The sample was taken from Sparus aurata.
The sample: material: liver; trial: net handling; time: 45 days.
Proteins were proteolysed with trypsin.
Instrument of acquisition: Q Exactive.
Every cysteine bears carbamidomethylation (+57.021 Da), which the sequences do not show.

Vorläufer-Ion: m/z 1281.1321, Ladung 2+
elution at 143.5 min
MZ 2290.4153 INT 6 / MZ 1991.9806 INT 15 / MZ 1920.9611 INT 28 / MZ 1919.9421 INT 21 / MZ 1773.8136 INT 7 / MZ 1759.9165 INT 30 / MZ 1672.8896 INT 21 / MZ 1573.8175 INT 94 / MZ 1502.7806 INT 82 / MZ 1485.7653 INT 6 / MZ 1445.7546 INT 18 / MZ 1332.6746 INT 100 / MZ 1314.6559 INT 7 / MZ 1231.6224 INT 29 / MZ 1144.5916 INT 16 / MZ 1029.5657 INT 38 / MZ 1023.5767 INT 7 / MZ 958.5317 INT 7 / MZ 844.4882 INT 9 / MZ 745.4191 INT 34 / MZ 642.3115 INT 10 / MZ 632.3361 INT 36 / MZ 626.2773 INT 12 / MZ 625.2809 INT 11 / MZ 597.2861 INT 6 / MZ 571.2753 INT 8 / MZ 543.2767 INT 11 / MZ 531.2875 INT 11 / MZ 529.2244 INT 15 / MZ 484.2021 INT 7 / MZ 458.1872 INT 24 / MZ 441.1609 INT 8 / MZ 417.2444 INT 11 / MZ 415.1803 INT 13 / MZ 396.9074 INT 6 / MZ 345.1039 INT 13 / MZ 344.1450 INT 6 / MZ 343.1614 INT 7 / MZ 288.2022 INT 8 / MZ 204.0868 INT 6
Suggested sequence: LNDDLACSVAGITSDANVLTNELR 99%
Modified residues: only the fixed ones; Molecular formula: C105H177N31O41S; Calculated mass: 2560.2439 Da; Precursor mass error: +2.2 ppm; Backbone bonds with an ion: 20 of 23; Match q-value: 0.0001; From protein: Proteasome subunit alpha type (PSMA4, A0A671TY90); Protein positions: 68-91; Species: Sparus aurata; Precursor neutral mass: 2560.250 Da
Ion assignments: 288.2022 y2, 343.1614 b3, 344.1450 internal DDL, 345.1039 internal NDD, 415.1803 internal DDLA, 417.2444 y3, 441.1609 b4-NH3, 458.1872 b4, 531.2875 y4, 543.2767 a5, 571.2753 b5, 625.2809 b6-NH3, 632.3361 y5, 642.3115 b6, 745.4191 y6, 844.4882 y7, 958.5317 y8, 1029.5657 y9, 1144.5916 y10, 1231.6224 y11, 1314.6559 y12-H2O, 1332.6746 y12, 1445.7546 y13, 1485.7653 y14-NH3, 1502.7806 y14, 1573.8175 y15, 1672.8896 y16, 1759.9165 y17, 1919.9421 y18, 1920.9611 y18 isotope